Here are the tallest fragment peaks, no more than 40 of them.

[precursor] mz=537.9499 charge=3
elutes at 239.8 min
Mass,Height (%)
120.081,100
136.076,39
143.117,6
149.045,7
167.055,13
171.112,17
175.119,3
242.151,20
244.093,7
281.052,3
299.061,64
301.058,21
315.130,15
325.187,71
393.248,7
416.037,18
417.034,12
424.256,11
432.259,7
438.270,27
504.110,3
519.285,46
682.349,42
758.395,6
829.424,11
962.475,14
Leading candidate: DQAILELFYSSGLR (confidence 99%)
PTMs: none; Molecular formula: C73H114N18O23; Theoretical neutral mass: 1610.8304 Da; Intensity explained: 50%; Bond coverage: 7 of 13; Source protein: Tyrosine recombinase XerC (xerC, Q88CF1); Location: 133-146; Organism: Pseudomonas putida; Observed mass: 1610.828 Da; Residues the ladder does not order: D1-Q2, I4-L7, S11-L13
Assignments:
120.081	immonium F
136.076	immonium Y
143.117	int. GL-CO
171.112	int. GL
175.119	y(1)+
244.093	b(2)+
315.130	b(3)+
432.259	y(4)+
519.285	y(5)+
682.349	y(6)+
829.424	y(7)+

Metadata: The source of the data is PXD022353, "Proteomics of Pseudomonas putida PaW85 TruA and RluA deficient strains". The sample derives from Pseudomonas putida KT2440. The enzyme used for digestion was trypsin. Acquisition was done on LTQ Orbitrap XL.